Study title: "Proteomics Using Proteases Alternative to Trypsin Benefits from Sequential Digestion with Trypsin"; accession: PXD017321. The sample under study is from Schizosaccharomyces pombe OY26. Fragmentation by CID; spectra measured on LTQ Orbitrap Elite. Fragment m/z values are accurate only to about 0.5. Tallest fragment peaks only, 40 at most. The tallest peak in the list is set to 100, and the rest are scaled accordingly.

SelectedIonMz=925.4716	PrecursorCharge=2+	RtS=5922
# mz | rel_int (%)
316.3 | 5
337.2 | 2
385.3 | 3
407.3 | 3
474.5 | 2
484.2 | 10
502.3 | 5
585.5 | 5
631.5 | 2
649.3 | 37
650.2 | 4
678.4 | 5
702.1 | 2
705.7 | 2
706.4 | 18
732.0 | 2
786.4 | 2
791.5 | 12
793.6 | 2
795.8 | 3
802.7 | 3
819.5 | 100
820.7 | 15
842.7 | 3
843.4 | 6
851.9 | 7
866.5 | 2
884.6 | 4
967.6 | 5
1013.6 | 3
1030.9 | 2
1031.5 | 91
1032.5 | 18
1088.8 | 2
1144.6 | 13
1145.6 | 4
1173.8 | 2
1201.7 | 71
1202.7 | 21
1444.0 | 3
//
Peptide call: SYRLSVIPDGIPAM(+15.99)SVE 99%
Modified residues: oxidation on M14
Monoisotopic mass: 1848.9292 Da
Bond coverage: 4 of 16
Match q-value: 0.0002
Species: Schizosaccharomyces pombe
Measured neutral mass: 1848.929 Da
Annotated peaks:
649.3  y6
1031.5  y10
1144.6  y11
407.3  b3
706.4  b6
1201.7  b11
316.3  y3-H2O
502.3  b4-H2O
1013.6  b9-H2O
678.4  a6
791.5  a7
1173.8  a11
819.5  b7 or y8
650.2  y6 isotope
1032.5  y10 isotope
1145.6  y11 isotope
1202.7  b11 isotope